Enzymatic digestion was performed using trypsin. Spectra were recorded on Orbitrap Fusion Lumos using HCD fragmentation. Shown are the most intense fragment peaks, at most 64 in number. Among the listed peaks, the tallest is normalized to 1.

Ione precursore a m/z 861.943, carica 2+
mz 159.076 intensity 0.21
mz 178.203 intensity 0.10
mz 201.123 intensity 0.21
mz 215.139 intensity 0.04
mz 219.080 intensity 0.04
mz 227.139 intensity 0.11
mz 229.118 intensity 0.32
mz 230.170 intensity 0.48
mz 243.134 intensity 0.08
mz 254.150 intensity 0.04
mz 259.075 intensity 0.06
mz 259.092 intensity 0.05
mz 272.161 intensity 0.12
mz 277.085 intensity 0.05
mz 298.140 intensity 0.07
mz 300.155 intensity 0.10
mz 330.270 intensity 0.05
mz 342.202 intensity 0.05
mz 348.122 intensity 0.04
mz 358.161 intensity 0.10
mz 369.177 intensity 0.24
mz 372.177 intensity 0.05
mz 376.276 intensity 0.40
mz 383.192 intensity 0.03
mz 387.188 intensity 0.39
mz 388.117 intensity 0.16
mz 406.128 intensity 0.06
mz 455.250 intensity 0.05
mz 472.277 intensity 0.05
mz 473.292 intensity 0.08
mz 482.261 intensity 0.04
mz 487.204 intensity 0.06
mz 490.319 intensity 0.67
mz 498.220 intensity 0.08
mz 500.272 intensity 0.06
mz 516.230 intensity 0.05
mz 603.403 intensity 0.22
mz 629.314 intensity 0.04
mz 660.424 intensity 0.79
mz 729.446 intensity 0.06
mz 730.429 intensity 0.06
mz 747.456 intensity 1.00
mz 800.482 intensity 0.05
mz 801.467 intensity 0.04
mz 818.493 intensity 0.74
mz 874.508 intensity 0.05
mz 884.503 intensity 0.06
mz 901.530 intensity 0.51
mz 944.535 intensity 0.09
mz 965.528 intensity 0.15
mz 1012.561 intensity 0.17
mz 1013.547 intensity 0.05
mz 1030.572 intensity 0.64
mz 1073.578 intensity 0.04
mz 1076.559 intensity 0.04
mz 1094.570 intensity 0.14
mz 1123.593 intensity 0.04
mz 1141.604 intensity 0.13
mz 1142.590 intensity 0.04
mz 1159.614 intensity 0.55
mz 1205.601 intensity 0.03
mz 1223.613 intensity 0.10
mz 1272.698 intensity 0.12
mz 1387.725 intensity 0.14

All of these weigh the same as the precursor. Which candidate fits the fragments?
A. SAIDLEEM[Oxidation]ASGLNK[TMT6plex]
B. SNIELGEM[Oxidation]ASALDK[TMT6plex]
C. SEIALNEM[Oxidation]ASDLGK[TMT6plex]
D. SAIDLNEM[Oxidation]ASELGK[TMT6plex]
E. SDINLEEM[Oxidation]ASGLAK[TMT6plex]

Option A. Match counts for b and y ions: 14 for A, 1 for B, 1 for C, 6 for D and 1 for E.

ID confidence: high
Ion assignments:
| m/z | ion |
|---|---|
| 376.276 | y1 |
| 490.319 | y2 |
| 603.403 | y3 |
| 660.424 | y4 |
| 747.456 | y5 |
| 818.493 | y6 |
| 965.528 | y7 |
| 1094.570 | y8 |
| 1223.613 | y9 |
| 159.076 | b2 |
| 272.161 | b3 |
| 387.188 | b4 |
| 500.272 | b5 |
| 629.314 | b6 |
| 473.292 | y2-NH3 |
| 729.446 | y5-H2O |
| 730.429 | y5-NH3 |
| 800.482 | y6-H2O |
| 801.467 | y6-NH3 |
| 901.530 | y7-CH4SO |
| 1030.572 | y8-CH4SO |
| 1076.559 | y8-H2O |
| 1159.614 | y9-CH4SO |
| 1205.601 | y9-H2O |
| 1272.698 | y10-CH4SO |
| 1387.725 | y11-CH4SO |
| 254.150 | b3-H2O |
| 369.177 | b4-H2O |
| 482.261 | b5-H2O |
| 472.277 | a5 |
| 201.123 | ID-CO internal |
| 215.139 | LE-CO internal |
| 219.080 | M[Oxidation]A internal |
| 229.118 | ID internal |
| 243.134 | LE internal |
| 259.075 | EM[Oxidation]-H2O internal |
| 259.092 | EE internal |
| 277.085 | EM[Oxidation] internal |
| 300.155 | AID internal |
| 342.202 | IDL internal |
| 348.122 | EM[Oxidation]A internal |
| 358.161 | DLE internal |
| 372.177 | LEE internal |
| 388.117 | EEM[Oxidation]-H2O internal |
| 406.128 | EEM[Oxidation] internal |
| 487.204 | DLEE internal |
| 230.170 | cleaved tag |